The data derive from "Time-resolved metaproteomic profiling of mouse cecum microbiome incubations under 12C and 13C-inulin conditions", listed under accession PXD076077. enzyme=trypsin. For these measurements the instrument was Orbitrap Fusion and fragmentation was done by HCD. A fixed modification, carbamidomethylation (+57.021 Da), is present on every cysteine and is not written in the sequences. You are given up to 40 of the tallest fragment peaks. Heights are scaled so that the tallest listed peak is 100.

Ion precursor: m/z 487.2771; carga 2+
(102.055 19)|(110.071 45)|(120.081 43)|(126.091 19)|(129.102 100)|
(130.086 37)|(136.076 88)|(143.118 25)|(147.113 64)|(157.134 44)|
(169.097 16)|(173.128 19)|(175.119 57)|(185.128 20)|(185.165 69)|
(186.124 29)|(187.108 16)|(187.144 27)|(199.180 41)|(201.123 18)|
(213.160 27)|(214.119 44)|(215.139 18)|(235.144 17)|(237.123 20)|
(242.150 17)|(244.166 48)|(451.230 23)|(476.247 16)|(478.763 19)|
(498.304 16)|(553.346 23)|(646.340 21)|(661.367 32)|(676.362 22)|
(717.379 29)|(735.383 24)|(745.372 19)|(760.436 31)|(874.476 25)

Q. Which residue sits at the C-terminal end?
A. That is lysine (K).

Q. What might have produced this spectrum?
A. VNVYHTLK [99%]

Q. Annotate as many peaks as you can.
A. y1-H2O 129.102; immonium Y 136.076; y1 147.113; immonium H 110.071; b2 214.119; y1-NH3 130.086; y5 661.367; y6 760.436; a2 186.124; y7 874.476; precursor-NH3^2 478.763; y4 498.304; b4 476.247

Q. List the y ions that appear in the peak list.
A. y1, y4, y5, y6 and y7.